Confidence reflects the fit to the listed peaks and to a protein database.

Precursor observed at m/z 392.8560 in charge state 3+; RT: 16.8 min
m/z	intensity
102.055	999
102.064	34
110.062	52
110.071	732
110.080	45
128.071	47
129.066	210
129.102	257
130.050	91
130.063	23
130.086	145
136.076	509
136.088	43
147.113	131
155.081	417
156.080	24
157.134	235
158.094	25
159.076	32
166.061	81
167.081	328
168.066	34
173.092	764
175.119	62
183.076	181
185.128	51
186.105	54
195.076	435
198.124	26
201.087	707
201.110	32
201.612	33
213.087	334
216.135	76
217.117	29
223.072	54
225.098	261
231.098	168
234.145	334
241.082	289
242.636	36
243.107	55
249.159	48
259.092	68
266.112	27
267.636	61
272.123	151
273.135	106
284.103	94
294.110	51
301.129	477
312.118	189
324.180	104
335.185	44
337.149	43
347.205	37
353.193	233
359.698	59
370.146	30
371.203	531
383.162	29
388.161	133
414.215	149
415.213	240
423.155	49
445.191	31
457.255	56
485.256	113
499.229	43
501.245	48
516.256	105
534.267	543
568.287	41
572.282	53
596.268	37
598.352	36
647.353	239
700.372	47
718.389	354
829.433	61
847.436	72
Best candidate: EEAEALYHSK
Posterior probability: 99%
Calculated monoisotopic mass: 1175.5459 Da; Precursor error: +0.3 ppm; Intensity explained: 74%; Backbone bonds with an ion: 8 of 9; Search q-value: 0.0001; Taxon: Homo sapiens; Neutral mass: 1175.546 Da; Order not fixed by the main ion series: none
Peak identities:
* 102.055 = a(1)
* 110.071 = imm(H)
* 129.102 = y(1)-H2O
* 130.086 = y(1)-NH3
* 136.076 = imm(Y)
* 147.113 = y(1)
* 157.134 = internal-AL-CO
* 173.092 = internal-EA-CO
* 183.076 = internal-EA-H2O
* 185.128 = internal-AL
* 186.105 = y(3)^2
* 201.087 = internal-EA
* 216.135 = y(2)-H2O
* 217.117 = y(2)-NH3
* 225.098 = internal-HS
* 231.098 = a(2)
* 234.145 = y(2)
* 241.082 = b(2)-H2O
* 259.092 = b(2)
* 267.636 = y(4)^2
* 272.123 = internal-AEA
* 273.135 = internal-YH-CO
* 301.129 = internal-YH
* 312.118 = b(3)-H2O
* 324.180 = y(5)^2
* 353.193 = y(3)-H2O
* 359.698 = y(6)^2
* 371.203 = y(3)
* 388.161 = internal-YHS
* 414.215 = internal-LYH
* 415.213 = y(7)-H2O^2
* 501.245 = internal-LYHS
* 516.256 = y(4)-H2O
* 534.267 = y(4)
* 647.353 = y(5)
* 700.372 = y(6)-H2O
* 718.389 = y(6)
* 847.436 = y(7)

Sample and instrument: The study's record names Vibrio anguillarum and Elsinorevirus NO16. The study solves the cryo-EM structure of the non-tailed marine vibriophage NO16 and uses proteomics to identify the proteins in the virion. One run is the whole purified virion preparation. The other is a 60 kDa SDS-PAGE band excised to identify contaminants of the purification. Experimental condition: material: SDS-PAGE gel band (60 kDa) of purified phage preparation; extract: in-gel trypsin digestion. Enzyme: trypsin. How were the spectra acquired? On Orbitrap Exploris 240, using HCD.